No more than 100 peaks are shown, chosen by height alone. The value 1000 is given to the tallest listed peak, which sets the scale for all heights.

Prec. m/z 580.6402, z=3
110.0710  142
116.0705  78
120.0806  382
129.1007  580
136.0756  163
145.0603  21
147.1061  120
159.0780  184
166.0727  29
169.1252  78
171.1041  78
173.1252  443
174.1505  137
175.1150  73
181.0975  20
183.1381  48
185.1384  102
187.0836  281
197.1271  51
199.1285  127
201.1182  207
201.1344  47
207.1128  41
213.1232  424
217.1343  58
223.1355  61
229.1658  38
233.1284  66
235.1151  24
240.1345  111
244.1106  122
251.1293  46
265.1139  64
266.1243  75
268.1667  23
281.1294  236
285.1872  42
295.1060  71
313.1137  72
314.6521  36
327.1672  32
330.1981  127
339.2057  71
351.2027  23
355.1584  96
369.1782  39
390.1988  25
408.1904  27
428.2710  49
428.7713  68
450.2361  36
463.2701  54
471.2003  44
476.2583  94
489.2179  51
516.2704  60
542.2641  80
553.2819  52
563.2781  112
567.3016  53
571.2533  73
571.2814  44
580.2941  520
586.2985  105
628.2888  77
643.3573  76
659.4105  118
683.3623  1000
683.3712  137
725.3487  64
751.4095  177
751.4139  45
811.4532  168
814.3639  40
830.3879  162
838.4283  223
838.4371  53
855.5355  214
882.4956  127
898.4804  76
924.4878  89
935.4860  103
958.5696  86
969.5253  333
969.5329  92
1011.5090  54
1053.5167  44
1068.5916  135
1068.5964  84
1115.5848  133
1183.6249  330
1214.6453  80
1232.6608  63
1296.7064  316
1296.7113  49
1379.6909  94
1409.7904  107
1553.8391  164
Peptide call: ADGSILDVSAKPPAGWR
Match confidence: confident, 99%
Chemical formula: C77H122N22O24
Error: -0.8 ppm
Cleavages seen: 9 of 16
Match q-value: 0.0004
Order not shown by the fragments: A1-D2, G3-S4, P12-R17
Assignments: 159.0780 -> a2 | 313.1137 -> b4-H2O | 476.2583 -> y9-H2O^2+ | 683.3623 -> y6 | 811.4532 -> y7 | 882.4956 -> y8 | 969.5253 -> y9 | 1068.5964 -> y10 | 1183.6249 -> y11 | 1296.7064 -> y12 | 1409.7904 -> y13 | 1553.8391 -> y15

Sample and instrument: Cleaved with trypsin.